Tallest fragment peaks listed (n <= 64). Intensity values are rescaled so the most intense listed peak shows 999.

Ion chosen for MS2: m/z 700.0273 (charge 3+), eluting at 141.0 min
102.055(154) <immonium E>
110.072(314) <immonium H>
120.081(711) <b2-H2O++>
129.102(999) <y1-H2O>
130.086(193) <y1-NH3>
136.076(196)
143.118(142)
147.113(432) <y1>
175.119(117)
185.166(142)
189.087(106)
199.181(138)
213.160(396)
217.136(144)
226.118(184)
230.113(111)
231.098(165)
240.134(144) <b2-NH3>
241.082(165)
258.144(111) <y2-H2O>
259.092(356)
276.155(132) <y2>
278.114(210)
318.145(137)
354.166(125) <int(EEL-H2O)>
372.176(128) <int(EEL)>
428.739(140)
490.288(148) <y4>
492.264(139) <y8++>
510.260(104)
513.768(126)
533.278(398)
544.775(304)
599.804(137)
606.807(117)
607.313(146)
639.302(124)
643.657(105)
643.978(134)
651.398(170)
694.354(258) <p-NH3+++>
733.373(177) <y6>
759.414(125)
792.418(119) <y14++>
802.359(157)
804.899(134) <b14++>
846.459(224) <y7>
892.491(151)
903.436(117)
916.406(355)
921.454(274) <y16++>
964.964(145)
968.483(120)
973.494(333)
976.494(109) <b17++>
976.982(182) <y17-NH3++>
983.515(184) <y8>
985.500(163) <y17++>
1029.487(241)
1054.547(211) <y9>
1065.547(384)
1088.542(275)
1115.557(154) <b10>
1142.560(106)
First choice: KQEELESTVAHIQDLTEK
Assignment confidence: very strong, 99%
PTMs: none; Formula: C89H148N24O34; Theoretical neutral mass: 2097.0590 Da; Error: +0.5 ppm; Share of listed intensity explained: 45%; Cleavages seen: 10 of 17; Protein match: Nesprin-2 (SYNE2, Q8WXH0); Protein positions: 3299-3316; Taxon: Homo sapiens; Measured neutral mass: 2097.060 Da; Residues the ladder does not order: L5-V9, Q13-D14, L15-T16

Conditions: Material from Homo sapiens was analysed. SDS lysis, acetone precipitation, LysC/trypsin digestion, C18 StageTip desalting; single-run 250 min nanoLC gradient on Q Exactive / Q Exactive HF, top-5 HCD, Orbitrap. Protease for the digest: trypsin. The method of fragmentation was HCD.